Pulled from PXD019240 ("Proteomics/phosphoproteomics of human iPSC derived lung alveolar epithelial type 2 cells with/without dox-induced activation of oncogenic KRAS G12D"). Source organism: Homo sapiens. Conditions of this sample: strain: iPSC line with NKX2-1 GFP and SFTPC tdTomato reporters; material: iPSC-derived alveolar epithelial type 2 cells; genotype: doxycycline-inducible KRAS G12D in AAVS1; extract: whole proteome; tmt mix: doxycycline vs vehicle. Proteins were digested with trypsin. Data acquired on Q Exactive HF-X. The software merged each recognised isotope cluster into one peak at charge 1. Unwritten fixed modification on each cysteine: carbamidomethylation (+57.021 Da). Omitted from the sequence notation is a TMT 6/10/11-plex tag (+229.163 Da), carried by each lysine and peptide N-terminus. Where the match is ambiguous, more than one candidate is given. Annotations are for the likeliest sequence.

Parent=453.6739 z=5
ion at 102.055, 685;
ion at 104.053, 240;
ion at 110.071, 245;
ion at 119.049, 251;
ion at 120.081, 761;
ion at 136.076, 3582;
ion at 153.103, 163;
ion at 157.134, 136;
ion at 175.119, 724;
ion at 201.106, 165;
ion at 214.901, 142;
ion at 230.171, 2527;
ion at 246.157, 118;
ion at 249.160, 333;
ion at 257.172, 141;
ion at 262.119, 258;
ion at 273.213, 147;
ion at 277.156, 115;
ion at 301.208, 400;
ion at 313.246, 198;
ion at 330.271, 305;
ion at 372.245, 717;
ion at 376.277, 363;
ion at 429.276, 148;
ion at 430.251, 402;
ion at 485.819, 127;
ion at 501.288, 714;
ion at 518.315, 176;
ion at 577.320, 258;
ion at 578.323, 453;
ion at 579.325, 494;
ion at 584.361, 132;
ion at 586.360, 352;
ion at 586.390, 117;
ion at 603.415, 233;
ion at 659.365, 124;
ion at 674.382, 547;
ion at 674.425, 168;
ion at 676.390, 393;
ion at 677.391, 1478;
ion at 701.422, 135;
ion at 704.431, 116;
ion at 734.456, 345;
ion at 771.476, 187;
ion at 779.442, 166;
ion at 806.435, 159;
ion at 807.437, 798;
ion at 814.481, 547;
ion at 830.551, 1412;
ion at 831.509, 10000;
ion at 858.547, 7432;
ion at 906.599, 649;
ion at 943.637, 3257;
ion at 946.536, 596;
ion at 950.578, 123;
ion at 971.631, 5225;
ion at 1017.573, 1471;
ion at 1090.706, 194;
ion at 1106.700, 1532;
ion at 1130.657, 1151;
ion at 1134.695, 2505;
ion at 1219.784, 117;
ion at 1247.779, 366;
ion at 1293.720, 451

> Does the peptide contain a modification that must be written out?
No, there is none to report.

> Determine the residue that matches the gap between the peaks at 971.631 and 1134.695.
The gap equals 163.064 and corresponds to tyrosine (Y), which has a residue mass of 163.063.

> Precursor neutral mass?
2263.333 Da. Working: subtract the proton mass 1.00728 from the m/z, then multiply by 5.

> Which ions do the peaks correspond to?
831.51 = y5 | 858.55 = b4 | 971.63 = b5 | 136.08 = Imm-Y | 943.64 = a5 | 230.17 = intact tag | 1134.70 = b6 | 1106.70 = a6 | 1017.57 = y7 | 830.55 = a4 | 1130.66 = y8 | 175.12 = y1 | 372.25 = b2 | 501.29 = b3 | 102.06 = Imm-E | 946.54 = y6 | 814.48 = y5-NH3 | 1293.72 = y9 | 301.21 = b1 | 1247.78 = b7 | 586.36 = PMK internal | 734.46 = y4 | 249.16 = LY-CO internal | 104.05 = Imm-M | 603.42 = y3 | 273.21 = a1 | 246.16 = y2 | 586.39 = y3-NH3 | 1219.78 = a7 | 277.16 = LY internal

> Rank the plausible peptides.
1. AAEKLYLADPMKAR - confident, 99%

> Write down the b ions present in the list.
b1, b2, b3, b4, b5, b6 and b7.

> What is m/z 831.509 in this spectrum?
The ion y5 accounts for m/z 831.509: the last 5 residues (PMKAR), charge 1+.